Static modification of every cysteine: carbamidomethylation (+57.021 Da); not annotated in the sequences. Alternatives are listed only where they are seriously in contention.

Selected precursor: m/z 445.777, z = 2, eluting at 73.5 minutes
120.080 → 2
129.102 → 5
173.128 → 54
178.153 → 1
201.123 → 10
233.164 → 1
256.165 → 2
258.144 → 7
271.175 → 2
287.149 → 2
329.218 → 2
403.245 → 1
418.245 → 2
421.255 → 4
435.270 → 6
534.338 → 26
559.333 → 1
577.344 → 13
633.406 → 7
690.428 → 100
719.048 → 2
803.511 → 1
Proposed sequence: SLGVVFRL (0.99)
Molecular formula: C42H71N11O10; Calculated monoisotopic mass: 889.5385 Da; Explained intensity: 88%; Bond coverage: 5 of 7; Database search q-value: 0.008; Order taken from the database: F6-L8
Peak assignments:
120.080 → 2 [F immonium]
129.102 → 5 [n/a]
173.128 → 54 [a2]
178.153 → 1 [n/a]
201.123 → 10 [b2]
233.164 → 1 [n/a]
256.165 → 2 [GVV internal]
258.144 → 7 [b3]
271.175 → 2 [y2-NH3]
287.149 → 2 [n/a]
329.218 → 2 [n/a]
403.245 → 1 [VFR internal]
418.245 → 2 [y3-NH3]
421.255 → 4 [n/a]
435.270 → 6 [y3]
534.338 → 26 [y4]
559.333 → 1 [n/a]
577.344 → 13 [n/a]
633.406 → 7 [y5]
690.428 → 100 [y6]
719.048 → 2 [n/a]
803.511 → 1 [y7]

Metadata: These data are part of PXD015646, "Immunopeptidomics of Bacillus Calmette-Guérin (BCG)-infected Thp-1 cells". Conditions of this sample: organism: Homo sapiens infected with Mycobacterium bovis BCG; strain: THP-1; material: macrophage-like cells (PMA-differentiated); treatment: infection with BCG-GFP; extract: HLA class I-bound peptides (W6/32 immunoprecipitation); fraction: pooled even HPLC fractions. The workflow contained no protease digestion step. These spectra were measured on Orbitrap Fusion Lumos.